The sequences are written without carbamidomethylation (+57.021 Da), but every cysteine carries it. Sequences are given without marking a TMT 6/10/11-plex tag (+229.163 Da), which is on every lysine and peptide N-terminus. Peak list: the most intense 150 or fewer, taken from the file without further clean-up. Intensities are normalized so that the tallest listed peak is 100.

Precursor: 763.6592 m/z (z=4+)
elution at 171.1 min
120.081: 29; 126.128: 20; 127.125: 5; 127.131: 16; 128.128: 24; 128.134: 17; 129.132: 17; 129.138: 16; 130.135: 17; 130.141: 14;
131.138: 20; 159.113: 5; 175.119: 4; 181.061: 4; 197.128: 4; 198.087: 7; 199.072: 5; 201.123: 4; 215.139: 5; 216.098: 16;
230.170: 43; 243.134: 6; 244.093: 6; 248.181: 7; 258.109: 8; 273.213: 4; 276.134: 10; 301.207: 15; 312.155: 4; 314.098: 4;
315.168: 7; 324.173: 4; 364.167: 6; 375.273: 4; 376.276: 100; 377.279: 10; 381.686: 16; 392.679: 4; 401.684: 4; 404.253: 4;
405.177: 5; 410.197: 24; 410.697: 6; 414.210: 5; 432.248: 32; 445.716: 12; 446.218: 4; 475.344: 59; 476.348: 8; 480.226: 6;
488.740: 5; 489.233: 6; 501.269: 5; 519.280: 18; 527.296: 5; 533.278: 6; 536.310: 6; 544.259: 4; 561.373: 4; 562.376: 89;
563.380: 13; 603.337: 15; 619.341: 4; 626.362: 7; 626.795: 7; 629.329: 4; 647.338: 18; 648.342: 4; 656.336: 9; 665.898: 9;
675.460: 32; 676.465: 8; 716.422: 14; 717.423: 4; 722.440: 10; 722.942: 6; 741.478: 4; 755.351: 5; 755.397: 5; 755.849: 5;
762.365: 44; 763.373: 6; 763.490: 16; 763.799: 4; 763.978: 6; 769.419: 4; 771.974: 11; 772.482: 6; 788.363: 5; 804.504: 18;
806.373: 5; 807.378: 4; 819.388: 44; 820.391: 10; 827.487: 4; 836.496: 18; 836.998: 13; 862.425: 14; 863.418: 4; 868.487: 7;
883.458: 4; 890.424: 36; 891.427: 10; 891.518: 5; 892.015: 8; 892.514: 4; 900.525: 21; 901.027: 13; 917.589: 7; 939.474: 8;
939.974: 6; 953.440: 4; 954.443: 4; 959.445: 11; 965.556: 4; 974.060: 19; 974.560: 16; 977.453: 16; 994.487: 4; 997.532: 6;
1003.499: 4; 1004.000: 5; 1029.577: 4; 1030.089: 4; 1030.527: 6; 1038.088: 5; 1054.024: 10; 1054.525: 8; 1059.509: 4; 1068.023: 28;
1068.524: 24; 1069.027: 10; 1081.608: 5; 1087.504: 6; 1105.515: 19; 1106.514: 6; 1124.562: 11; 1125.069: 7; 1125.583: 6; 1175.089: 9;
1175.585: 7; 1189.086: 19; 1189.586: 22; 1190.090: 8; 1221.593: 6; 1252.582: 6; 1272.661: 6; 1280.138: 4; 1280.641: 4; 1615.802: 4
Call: AMSQDGASQFQEVIRQELELSVK
How sure: very high, 99%
Mods: only the fixed ones | Theoretical neutral mass: 3050.6112 Da | Mass error: -1.2 ppm | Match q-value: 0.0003 | From protein: UTP--glucose-1-phosphate uridylyltransferase (UGP2, Q16851) | Taxon: Homo sapiens
What each peak is: 376.276: y(1) | 562.376: y(3) | 475.344: y(2) | 819.388: b(6) | 230.170: cleaved tag | 890.424: b(7) | 675.460: y(4) | 432.248: b(2) | 120.081: imm(F) | 1068.023: b(17)²⁺ | 1068.524: b(17)²⁺ isotope | 128.128: reporter ion | 1189.586: b(19)²⁺ isotope | 900.525: y(13)²⁺ | 131.138: reporter ion | 126.128: reporter ion | 974.060: y(14)²⁺ | 1105.515: b(9) | 1189.086: b(19)²⁺ | 647.338: b(4) | 519.280: b(3) | 804.504: y(5) | 836.496: y(12)²⁺ | 129.132: reporter ion | 128.134: reporter ion | 130.135: reporter ion | 216.098: internal SQ | 977.453: b(8) | 974.560: y(14)²⁺ isotope | 129.138: reporter ion | 127.131: reporter ion | 301.207: b(1) | 130.141: reporter ion | 862.425: a(7) | 563.380: y(3) isotope | 836.998: y(12)²⁺ isotope | 901.027: y(13)²⁺ isotope | 1124.562: b(18)²⁺ | 959.445: b(8)-H2O | 771.974: y(11)²⁺ | 891.427: b(7) isotope | 820.391: b(6) isotope | 276.134: internal QF | 377.279: y(1) isotope | 1069.027: b(17)²⁺ 2nd isotope | 722.440: y(10)²⁺ | 665.898: y(9)²⁺ | 258.109: internal QE | 939.474: b(15)²⁺ | 892.015: y(13)-NH3²⁺ | 1190.090: b(19)²⁺ 2nd isotope | 676.465: y(4) isotope | 476.348: y(2) isotope | 917.589: y(6) | 1125.069: b(18)²⁺ isotope | 198.087: internal SQ-H2O | 1106.514: b(9) isotope | 1252.582: b(10) | 243.134: internal EL | 772.482: y(11)²⁺ isotope | 722.942: y(10)²⁺ isotope | 939.974: b(15)²⁺ isotope | 1087.504: b(9)-H2O | 244.093: internal QD | 215.139: internal EL-CO | 127.125: reporter ion | 405.177: internal FQE | 527.296: internal IRQE | 1004.000: b(16)²⁺ isotope | 414.210: internal RQE | 501.269: b(3)-H2O | 1038.088: y(15)²⁺ | 891.518: y(13)-H2O²⁺ | 1081.608: y(16)²⁺ | 1059.509: b(17)-NH3²⁺ | 1003.499: b(16)²⁺ | 1280.641: b(21)-H2O²⁺ isotope | 892.514: y(13)-NH3²⁺ isotope | 648.342: b(4) isotope | 273.213: a(1) | 619.341: a(4) | 629.329: b(4)-H2O | 827.487: y(12)-H2O²⁺ | 1280.138: b(21)-H2O²⁺ | 1029.577: y(15)-NH3²⁺ | 201.123: internal LS | 404.253: a(2)

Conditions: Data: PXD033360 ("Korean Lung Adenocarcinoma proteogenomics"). This sample is of Homo sapiens origin. Conditions of this sample: material: lung tissue; clinical group: never-smoker lung adenocarcinoma without EGFR or ALK alteration; extract: tryptic peptides, high-pH reversed-phase fraction, global proteome; fraction: 15. The protease used was trypsin. Instrument: Q Exactive; fragmentation: HCD.